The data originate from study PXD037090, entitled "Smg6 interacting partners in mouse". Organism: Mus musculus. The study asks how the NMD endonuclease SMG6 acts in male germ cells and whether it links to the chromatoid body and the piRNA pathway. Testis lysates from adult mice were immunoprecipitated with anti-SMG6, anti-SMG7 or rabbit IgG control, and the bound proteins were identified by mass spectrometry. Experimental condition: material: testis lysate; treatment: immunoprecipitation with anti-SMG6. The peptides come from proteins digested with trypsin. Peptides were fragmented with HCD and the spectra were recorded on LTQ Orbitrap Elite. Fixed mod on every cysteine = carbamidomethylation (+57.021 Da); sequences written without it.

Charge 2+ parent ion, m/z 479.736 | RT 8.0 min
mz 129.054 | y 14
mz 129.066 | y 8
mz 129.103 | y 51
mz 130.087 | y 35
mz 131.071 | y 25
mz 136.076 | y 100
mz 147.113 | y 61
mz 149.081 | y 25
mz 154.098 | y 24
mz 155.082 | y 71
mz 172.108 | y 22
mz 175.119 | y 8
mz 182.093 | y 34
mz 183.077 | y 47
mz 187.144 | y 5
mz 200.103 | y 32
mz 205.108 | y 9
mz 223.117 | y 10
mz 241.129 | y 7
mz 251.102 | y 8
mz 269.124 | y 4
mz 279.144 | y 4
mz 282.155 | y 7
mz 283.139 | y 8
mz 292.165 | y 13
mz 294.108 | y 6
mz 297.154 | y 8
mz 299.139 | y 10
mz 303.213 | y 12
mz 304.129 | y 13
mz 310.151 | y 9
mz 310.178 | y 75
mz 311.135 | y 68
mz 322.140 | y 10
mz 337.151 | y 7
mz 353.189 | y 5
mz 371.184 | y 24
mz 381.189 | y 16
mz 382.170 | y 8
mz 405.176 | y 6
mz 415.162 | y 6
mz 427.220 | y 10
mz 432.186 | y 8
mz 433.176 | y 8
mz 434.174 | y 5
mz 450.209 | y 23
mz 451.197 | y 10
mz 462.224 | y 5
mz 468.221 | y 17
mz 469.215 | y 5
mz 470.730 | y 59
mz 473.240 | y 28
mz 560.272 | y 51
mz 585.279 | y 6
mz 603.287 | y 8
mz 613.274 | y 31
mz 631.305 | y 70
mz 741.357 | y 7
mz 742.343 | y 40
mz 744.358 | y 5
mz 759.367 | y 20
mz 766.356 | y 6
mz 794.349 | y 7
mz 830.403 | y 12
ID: QAQASYYK, almost certain
Elemental formula: C43H63N11O14
Monoisotopic mass: 957.4556 Da
Bonds covered: 7 of 7
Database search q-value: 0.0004
From protein: Telomerase-binding protein EST1A (Smg6, P61406)
Protein positions: 492-499
Protein's organism: Mus musculus
Observed mass: 957.457 Da
What each peak is: 129.103 (y1-H2O), 130.087 (y1-NH3), 136.076 (Imm-Y), 147.113 (y1), 172.108 (a2), 182.093 (b2-H2O), 183.077 (b2-NH3), 200.103 (b2), 251.102 (internal SY), 292.165 (y2-H2O), 304.129 (internal ASY-H2O), 310.151 (b3-H2O), 310.178 (y2), 311.135 (b3-NH3), 322.140 (internal ASY), 371.184 (y6-H2O²⁺), 381.189 (b4-H2O), 382.170 (b4-NH3), 468.221 (b5-H2O), 470.730 (prec-H2O²⁺), 473.240 (y3), 560.272 (y4), 631.305 (y5), 741.357 (y6-H2O), 742.343 (y6-NH3), 759.367 (y6), 794.349 (b7-H2O), 830.403 (y7)